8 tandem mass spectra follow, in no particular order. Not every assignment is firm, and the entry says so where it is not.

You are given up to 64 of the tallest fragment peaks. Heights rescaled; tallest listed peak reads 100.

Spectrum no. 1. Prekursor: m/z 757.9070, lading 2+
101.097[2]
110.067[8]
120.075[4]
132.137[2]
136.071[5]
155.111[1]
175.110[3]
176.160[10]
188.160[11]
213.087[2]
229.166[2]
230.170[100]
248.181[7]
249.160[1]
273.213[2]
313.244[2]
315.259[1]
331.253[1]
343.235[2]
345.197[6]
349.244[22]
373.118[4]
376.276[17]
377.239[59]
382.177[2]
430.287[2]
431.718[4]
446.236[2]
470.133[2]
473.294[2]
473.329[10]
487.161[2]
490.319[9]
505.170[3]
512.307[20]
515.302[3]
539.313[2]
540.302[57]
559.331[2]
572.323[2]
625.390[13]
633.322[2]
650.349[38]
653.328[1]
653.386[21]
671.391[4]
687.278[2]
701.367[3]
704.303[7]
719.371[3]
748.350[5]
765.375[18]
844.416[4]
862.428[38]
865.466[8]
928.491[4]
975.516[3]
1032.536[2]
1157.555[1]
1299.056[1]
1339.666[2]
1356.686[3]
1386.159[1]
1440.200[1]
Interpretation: [+229.1629]-FYLPN[+0.9840]C[+57.0215]NK[+229.1629]
Confidence in the match: 0.99
Could also be: none
Bonds covered: 7 of 7 | Protein's organism: Homo sapiens | Observed mass: 1513.799 Da
Ion assignments:
101.097[2] [none]
110.067[8] [none]
120.075[4] [none]
132.137[2] [none]
136.071[5] [none]
155.111[1] [none]
175.110[3] [none]
176.160[10] [none]
188.160[11] [none]
213.087[2] [int PN[+0.9840]]
229.166[2] [none]
230.170[100] [cleaved tag]
248.181[7] [none]
249.160[1] [none]
273.213[2] [none]
313.244[2] [none]
315.259[1] [none]
331.253[1] [none]
343.235[2] [none]
345.197[6] [none]
349.244[22] [a1]
373.118[4] [int PN[+0.9840]C[+57.0215]]
376.276[17] [y1]
377.239[59] [b1]
382.177[2] [none]
430.287[2] [none]
431.718[4] [y5^2+]
446.236[2] [none]
470.133[2] [none]
473.294[2] [y2-NH3]
473.329[10] [none]
487.161[2] [int PN[+0.9840]C[+57.0215]N]
490.319[9] [y2]
505.170[3] [none]
512.307[20] [a2]
515.302[3] [none]
539.313[2] [none]
540.302[57] [b2]
559.331[2] [none]
572.323[2] [none]
625.390[13] [a3]
633.322[2] [y3-NH3]
650.349[38] [y3]
653.328[1] [none]
653.386[21] [b3]
671.391[4] [none]
687.278[2] [none]
701.367[3] [none]
704.303[7] [none]
719.371[3] [none]
748.350[5] [y4-NH3]
765.375[18] [y4]
844.416[4] [none]
862.428[38] [y5]
865.466[8] [b5]
928.491[4] [none]
975.516[3] [y6]
1032.536[2] [none]
1157.555[1] [none]
1299.056[1] [none]
1339.666[2] [none]
1356.686[3] [none]
1386.159[1] [none]
1440.200[1] [none]

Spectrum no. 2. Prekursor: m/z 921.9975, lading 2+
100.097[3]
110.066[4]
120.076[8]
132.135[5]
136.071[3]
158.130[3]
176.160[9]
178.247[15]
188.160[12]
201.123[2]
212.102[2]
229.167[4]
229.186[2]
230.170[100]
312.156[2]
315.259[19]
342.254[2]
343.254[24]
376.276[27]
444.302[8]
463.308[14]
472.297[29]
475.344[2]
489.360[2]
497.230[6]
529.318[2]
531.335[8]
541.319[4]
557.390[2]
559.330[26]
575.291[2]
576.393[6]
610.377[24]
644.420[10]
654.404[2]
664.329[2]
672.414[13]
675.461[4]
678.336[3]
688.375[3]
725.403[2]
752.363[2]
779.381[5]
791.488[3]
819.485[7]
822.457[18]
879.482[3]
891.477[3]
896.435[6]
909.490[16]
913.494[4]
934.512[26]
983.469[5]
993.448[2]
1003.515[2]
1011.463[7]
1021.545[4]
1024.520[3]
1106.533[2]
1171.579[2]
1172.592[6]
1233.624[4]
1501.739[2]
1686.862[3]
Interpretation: [+229.1629]-LQ[+0.9840]SLFDSPDFSK[+229.1629]
Confidence in the match: 0.99
Could also be: none
Bonds covered: 11 of 11 | Protein's organism: Homo sapiens | Observed mass: 1841.980 Da
Ion assignments:
100.097[3] [none]
110.066[4] [none]
120.076[8] [none]
132.135[5] [none]
136.071[3] [none]
158.130[3] [none]
176.160[9] [none]
178.247[15] [none]
188.160[12] [none]
201.123[2] [int SL]
212.102[2] [none]
229.167[4] [none]
229.186[2] [none]
230.170[100] [cleaved tag]
312.156[2] [none]
315.259[19] [a1]
342.254[2] [none]
343.254[24] [b1]
376.276[27] [y1]
444.302[8] [a2]
463.308[14] [y2]
472.297[29] [b2]
475.344[2] [none]
489.360[2] [none]
497.230[6] [none]
529.318[2] [none]
531.335[8] [a3]
541.319[4] [b3-H2O]
557.390[2] [none]
559.330[26] [b3]
575.291[2] [none]
576.393[6] [none]
610.377[24] [y3]
644.420[10] [a4]
654.404[2] [b4-H2O]
664.329[2] [none]
672.414[13] [b4]
675.461[4] [none]
678.336[3] [none]
688.375[3] [none]
725.403[2] [y4]
752.363[2] [none]
779.381[5] [none]
791.488[3] [a5]
819.485[7] [b5]
822.457[18] [y5]
879.482[3] [none]
891.477[3] [y6-H2O]
896.435[6] [none]
909.490[16] [y6]
913.494[4] [prec-NH3^2+]
934.512[26] [b6]
983.469[5] [none]
993.448[2] [none]
1003.515[2] [none]
1011.463[7] [none]
1021.545[4] [b7]
1024.520[3] [y7]
1106.533[2] [none]
1171.579[2] [y8]
1172.592[6] [none]
1233.624[4] [b9]
1501.739[2] [none]
1686.862[3] [none]

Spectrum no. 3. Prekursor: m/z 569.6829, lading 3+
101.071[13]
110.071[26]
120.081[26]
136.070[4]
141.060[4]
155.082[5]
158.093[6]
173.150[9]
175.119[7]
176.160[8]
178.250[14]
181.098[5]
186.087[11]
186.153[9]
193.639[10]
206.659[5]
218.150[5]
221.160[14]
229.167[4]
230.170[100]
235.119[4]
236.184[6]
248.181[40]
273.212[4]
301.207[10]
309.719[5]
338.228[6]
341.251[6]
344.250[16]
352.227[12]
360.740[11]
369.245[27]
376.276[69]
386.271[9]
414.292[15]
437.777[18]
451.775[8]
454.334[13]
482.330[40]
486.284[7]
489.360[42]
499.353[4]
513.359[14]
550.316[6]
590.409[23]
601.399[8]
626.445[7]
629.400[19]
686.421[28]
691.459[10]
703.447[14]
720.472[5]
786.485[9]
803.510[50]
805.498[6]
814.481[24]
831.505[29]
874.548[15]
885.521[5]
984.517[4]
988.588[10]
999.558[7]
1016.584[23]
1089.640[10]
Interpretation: [+229.1629]-RIFGQANTTLK[+229.1629]
Confidence in the match: 0.99
Could also be: none
Bonds covered: 9 of 10 | Protein's organism: Homo sapiens | Observed mass: 1706.027 Da
Ion assignments:
101.071[13] [immonium Q]
110.071[26] [none]
120.081[26] [immonium F]
136.070[4] [none]
141.060[4] [none]
155.082[5] [none]
158.093[6] [int GQ-CO]
173.150[9] [none]
175.119[7] [none]
176.160[8] [none]
178.250[14] [none]
181.098[5] [none]
186.087[11] [int GQ]
186.153[9] [none]
193.639[10] [b1^2+]
206.659[5] [none]
218.150[5] [none]
221.160[14] [none]
229.167[4] [none]
230.170[100] [cleaved tag]
235.119[4] [none]
236.184[6] [none]
248.181[40] [none]
273.212[4] [none]
301.207[10] [none]
309.719[5] [none]
338.228[6] [none]
341.251[6] [none]
344.250[16] [none]
352.227[12] [b4^2+]
360.740[11] [none]
369.245[27] [none]
376.276[69] [y1]
386.271[9] [b1]
414.292[15] [none]
437.777[18] [none]
451.775[8] [b6^2+]
454.334[13] [none]
482.330[40] [b2-NH3]
486.284[7] [none]
489.360[42] [y2]
499.353[4] [b2]
513.359[14] [none]
550.316[6] [b8-H2O^2+]
590.409[23] [y3]
601.399[8] [none]
626.445[7] [none]
629.400[19] [b3-NH3]
686.421[28] [b4-NH3]
691.459[10] [y4]
703.447[14] [b4]
720.472[5] [none]
786.485[9] [none]
803.510[50] [a5]
805.498[6] [y5]
814.481[24] [b5-NH3]
831.505[29] [b5]
874.548[15] [none]
885.521[5] [b6-NH3]
984.517[4] [none]
988.588[10] [a7]
999.558[7] [b7-NH3]
1016.584[23] [b7]
1089.640[10] [none]

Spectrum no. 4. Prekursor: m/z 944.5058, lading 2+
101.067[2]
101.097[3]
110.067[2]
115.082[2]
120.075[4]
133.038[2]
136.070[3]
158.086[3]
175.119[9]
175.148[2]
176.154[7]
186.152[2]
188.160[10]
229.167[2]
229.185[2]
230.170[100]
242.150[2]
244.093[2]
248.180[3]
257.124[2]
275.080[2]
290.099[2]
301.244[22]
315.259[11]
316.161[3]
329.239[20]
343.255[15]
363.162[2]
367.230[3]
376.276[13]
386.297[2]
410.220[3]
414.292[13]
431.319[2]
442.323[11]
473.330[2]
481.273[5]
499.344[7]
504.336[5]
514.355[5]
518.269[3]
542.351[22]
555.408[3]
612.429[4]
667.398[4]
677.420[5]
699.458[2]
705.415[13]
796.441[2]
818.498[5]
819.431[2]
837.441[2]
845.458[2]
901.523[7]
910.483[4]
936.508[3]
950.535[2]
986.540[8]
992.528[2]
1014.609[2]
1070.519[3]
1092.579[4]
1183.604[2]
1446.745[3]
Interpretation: [+229.1629]-LAQYLC[+57.0215]NEYQK[+229.1629]
Confidence in the match: 0.99
Could also be: none
Bonds covered: 10 of 10 | Protein's organism: Homo sapiens | Observed mass: 1886.997 Da
Ion assignments:
101.067[2] [none]
101.097[3] [none]
110.067[2] [none]
115.082[2] [none]
120.075[4] [none]
133.038[2] [none]
136.070[3] [none]
158.086[3] [none]
175.119[9] [none]
175.148[2] [none]
176.154[7] [none]
186.152[2] [none]
188.160[10] [none]
229.167[2] [none]
229.185[2] [none]
230.170[100] [cleaved tag]
242.150[2] [none]
244.093[2] [none]
248.180[3] [none]
257.124[2] [none]
275.080[2] [none]
290.099[2] [none]
301.244[22] [none]
315.259[11] [a1]
316.161[3] [none]
329.239[20] [none]
343.255[15] [b1]
363.162[2] [none]
367.230[3] [none]
376.276[13] [y1]
386.297[2] [a2]
410.220[3] [none]
414.292[13] [b2]
431.319[2] [none]
442.323[11] [none]
473.330[2] [none]
481.273[5] [none]
499.344[7] [none]
504.336[5] [y2]
514.355[5] [a3]
518.269[3] [none]
542.351[22] [b3]
555.408[3] [none]
612.429[4] [none]
667.398[4] [y3]
677.420[5] [a4]
699.458[2] [none]
705.415[13] [b4]
796.441[2] [y4]
818.498[5] [b5]
819.431[2] [none]
837.441[2] [none]
845.458[2] [none]
901.523[7] [none]
910.483[4] [y5]
936.508[3] [none]
950.535[2] [none]
986.540[8] [none]
992.528[2] [none]
1014.609[2] [none]
1070.519[3] [y6]
1092.579[4] [b7]
1183.604[2] [y7]
1446.745[3] [none]

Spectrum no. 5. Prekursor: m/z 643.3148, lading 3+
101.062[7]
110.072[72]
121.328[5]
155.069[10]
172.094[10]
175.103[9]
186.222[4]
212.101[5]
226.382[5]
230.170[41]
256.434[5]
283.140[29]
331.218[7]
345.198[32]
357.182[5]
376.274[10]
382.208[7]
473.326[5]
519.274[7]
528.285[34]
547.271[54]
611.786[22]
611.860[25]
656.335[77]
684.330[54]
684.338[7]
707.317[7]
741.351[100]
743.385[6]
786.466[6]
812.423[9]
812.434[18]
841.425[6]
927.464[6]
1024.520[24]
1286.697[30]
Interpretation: [+229.1629]-DW[+15.9949]HGVPGQVDAAM[+15.9949]AGR
Confidence in the match: 0.35
Could also be: none
Observed mass: 1926.923 Da
Ion assignments:
101.062[7] [none]
110.072[72] [immonium H]
121.328[5] [none]
155.069[10] [none]
172.094[10] [none]
175.103[9] [none]
186.222[4] [none]
212.101[5] [none]
226.382[5] [none]
230.170[41] [cleaved tag]
256.434[5] [none]
283.140[29] [int PGQ]
331.218[7] [none]
345.198[32] [b1]
357.182[5] [none]
376.274[10] [none]
382.208[7] [int VPGQ]
473.326[5] [none]
519.274[7] [a2]
528.285[34] [y6-CH4SO]
547.271[54] [b2]
611.786[22] [none]
611.860[25] [none]
656.335[77] [a3]
684.330[54] [b3]
684.338[7] [none]
707.317[7] [y7]
741.351[100] [b4]
743.385[6] [none]
786.466[6] [none]
812.423[9] [none]
812.434[18] [none]
841.425[6] [none]
927.464[6] [y10-CH4SO]
1024.520[24] [y11-CH4SO]
1286.697[30] [none]

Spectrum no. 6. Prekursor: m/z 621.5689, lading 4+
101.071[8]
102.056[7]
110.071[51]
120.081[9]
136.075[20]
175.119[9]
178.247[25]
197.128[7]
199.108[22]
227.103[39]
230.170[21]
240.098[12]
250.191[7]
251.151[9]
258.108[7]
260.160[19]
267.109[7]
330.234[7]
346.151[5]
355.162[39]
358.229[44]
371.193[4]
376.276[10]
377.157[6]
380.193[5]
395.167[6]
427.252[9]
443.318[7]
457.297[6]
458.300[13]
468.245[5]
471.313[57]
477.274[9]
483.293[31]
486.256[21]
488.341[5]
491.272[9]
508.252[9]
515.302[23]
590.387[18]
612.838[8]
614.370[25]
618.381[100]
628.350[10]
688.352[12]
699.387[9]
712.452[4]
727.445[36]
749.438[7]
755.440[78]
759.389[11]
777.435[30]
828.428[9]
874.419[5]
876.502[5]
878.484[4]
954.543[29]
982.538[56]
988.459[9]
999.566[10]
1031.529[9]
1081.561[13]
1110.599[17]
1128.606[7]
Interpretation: [+229.1629]-PATEAELLTC[+57.0215]HSAEYVGHLR
Confidence in the match: 0.25
Could also be: none
Observed mass: 2482.246 Da
Ion assignments:
101.071[8] [none]
102.056[7] [immonium E]
110.071[51] [immonium H]
120.081[9] [none]
136.075[20] [immonium Y]
175.119[9] [y1]
178.247[25] [none]
197.128[7] [none]
199.108[22] [none]
227.103[39] [none]
230.170[21] [cleaved tag]
240.098[12] [none]
250.191[7] [none]
251.151[9] [none]
258.108[7] [none]
260.160[19] [none]
267.109[7] [none]
330.234[7] [none]
346.151[5] [none]
355.162[39] [none]
358.229[44] [none]
371.193[4] [none]
376.276[10] [none]
377.157[6] [none]
380.193[5] [none]
395.167[6] [none]
427.252[9] [none]
443.318[7] [none]
457.297[6] [none]
458.300[13] [none]
468.245[5] [none]
471.313[57] [a3]
477.274[9] [none]
483.293[31] [none]
486.256[21] [none]
488.341[5] [none]
491.272[9] [none]
508.252[9] [none]
515.302[23] [none]
590.387[18] [none]
612.838[8] [none]
614.370[25] [none]
618.381[100] [none]
628.350[10] [b4]
688.352[12] [none]
699.387[9] [b5]
712.452[4] [none]
727.445[36] [none]
749.438[7] [none]
755.440[78] [none]
759.389[11] [none]
777.435[30] [none]
828.428[9] [b6]
874.419[5] [none]
876.502[5] [none]
878.484[4] [none]
954.543[29] [none]
982.538[56] [none]
988.459[9] [none]
999.566[10] [none]
1031.529[9] [y9]
1081.561[13] [none]
1110.599[17] [none]
1128.606[7] [none]

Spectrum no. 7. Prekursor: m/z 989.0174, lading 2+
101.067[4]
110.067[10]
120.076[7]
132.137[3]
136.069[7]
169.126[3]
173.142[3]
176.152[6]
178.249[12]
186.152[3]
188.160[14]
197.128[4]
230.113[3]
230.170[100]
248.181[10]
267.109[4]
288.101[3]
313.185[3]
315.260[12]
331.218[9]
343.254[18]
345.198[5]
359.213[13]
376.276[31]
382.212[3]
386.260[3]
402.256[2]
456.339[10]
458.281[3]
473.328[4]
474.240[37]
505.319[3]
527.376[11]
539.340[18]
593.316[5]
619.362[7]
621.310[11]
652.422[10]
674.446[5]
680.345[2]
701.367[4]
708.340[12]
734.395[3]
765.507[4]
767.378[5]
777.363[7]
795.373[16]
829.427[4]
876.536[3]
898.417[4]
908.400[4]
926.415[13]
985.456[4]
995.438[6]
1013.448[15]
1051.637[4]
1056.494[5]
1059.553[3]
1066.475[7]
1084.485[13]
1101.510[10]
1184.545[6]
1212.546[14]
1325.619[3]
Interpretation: [+229.1629]-EDFSSMSAQLLYK[+229.1629]
Confidence in the match: 0.90
Could also be: none
Bonds covered: 12 of 12 | Protein's organism: Homo sapiens | Observed mass: 1976.020 Da
Ion assignments:
101.067[4] [none]
110.067[10] [none]
120.076[7] [none]
132.137[3] [none]
136.069[7] [none]
169.126[3] [none]
173.142[3] [none]
176.152[6] [none]
178.249[12] [none]
186.152[3] [none]
188.160[14] [none]
197.128[4] [none]
230.113[3] [none]
230.170[100] [cleaved tag]
248.181[10] [none]
267.109[4] [none]
288.101[3] [none]
313.185[3] [int AQL]
315.260[12] [none]
331.218[9] [a1]
343.254[18] [none]
345.198[5] [none]
359.213[13] [b1]
376.276[31] [y1]
382.212[3] [none]
386.260[3] [none]
402.256[2] [none]
456.339[10] [none]
458.281[3] [none]
473.328[4] [none]
474.240[37] [b2]
505.319[3] [none]
527.376[11] [none]
539.340[18] [y2]
593.316[5] [a3]
619.362[7] [none]
621.310[11] [b3]
652.422[10] [y3]
674.446[5] [none]
680.345[2] [a4]
701.367[4] [none]
708.340[12] [b4]
734.395[3] [none]
765.507[4] [y4]
767.378[5] [a5]
777.363[7] [b5-H2O]
795.373[16] [b5]
829.427[4] [none]
876.536[3] [y5-NH3]
898.417[4] [a6]
908.400[4] [b6-H2O]
926.415[13] [b6]
985.456[4] [a7]
995.438[6] [b7-H2O]
1013.448[15] [b7]
1051.637[4] [y7]
1056.494[5] [a8]
1059.553[3] [none]
1066.475[7] [b8-H2O]
1084.485[13] [b8]
1101.510[10] [none]
1184.545[6] [a9]
1212.546[14] [b9]
1325.619[3] [b10]

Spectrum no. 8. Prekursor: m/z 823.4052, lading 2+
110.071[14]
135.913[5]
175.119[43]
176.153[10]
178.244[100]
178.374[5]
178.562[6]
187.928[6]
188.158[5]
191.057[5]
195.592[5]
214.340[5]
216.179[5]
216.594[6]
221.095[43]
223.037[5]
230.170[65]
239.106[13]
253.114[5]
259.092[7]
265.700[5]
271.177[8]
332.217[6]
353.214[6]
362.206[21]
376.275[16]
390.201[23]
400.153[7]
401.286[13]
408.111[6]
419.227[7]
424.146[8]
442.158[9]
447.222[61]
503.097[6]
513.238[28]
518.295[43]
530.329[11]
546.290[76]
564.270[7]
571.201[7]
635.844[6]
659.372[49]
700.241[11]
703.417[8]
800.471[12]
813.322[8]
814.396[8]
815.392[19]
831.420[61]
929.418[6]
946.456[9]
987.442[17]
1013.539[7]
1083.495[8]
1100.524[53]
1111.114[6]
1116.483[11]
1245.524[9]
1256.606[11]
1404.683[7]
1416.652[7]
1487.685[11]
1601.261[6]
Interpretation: [+229.1629]-C[+57.0215]GVPGDGDEELLR
Confidence in the match: 0.99
Could also be: none
Bonds covered: 9 of 12 | Protein's organism: Homo sapiens | Observed mass: 1644.796 Da
Ion assignments:
110.071[14] [none]
135.913[5] [none]
175.119[43] [y1]
176.153[10] [none]
178.244[100] [none]
178.374[5] [none]
178.562[6] [none]
187.928[6] [none]
188.158[5] [none]
191.057[5] [none]
195.592[5] [none]
214.340[5] [none]
216.179[5] [none]
216.594[6] [none]
221.095[43] [none]
223.037[5] [none]
230.170[65] [cleaved tag]
239.106[13] [none]
253.114[5] [none]
259.092[7] [int EE]
265.700[5] [none]
271.177[8] [y2-NH3]
332.217[6] [none]
353.214[6] [none]
362.206[21] [a1]
376.275[16] [none]
390.201[23] [b1]
400.153[7] [none]
401.286[13] [y3]
408.111[6] [none]
419.227[7] [a2]
424.146[8] [none]
442.158[9] [int PGDGD]
447.222[61] [b2]
503.097[6] [none]
513.238[28] [none]
518.295[43] [a3]
530.329[11] [y4]
546.290[76] [b3]
564.270[7] [none]
571.201[7] [int PGDGDE]
635.844[6] [none]
659.372[49] [y5]
700.241[11] [none]
703.417[8] [none]
800.471[12] [none]
813.322[8] [none]
814.396[8] [prec-H2O^2+]
815.392[19] [b6]
831.420[61] [y7]
929.418[6] [y8-NH3]
946.456[9] [y8]
987.442[17] [b8]
1013.539[7] [none]
1083.495[8] [y10-NH3]
1100.524[53] [y10]
1111.114[6] [none]
1116.483[11] [b9]
1245.524[9] [b10]
1256.606[11] [y12]
1404.683[7] [none]
1416.652[7] [none]
1487.685[11] [none]
1601.261[6] [none]

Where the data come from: Taxonomy: Homo sapiens. The study measures time-resolved protein secretion of the hepatocyte cell lines HepG2 and HepaRG after acute-phase stimulation with IL1b or IL6, using short serum-free collection windows over several days. It also tests ADAM and matrix metalloprotease inhibitors, such as TAPI-0, for their effect on cell surface shedding. Samples were multiplexed with TMT labels. Digestion: trypsin. The measurements were made on Q Exactive.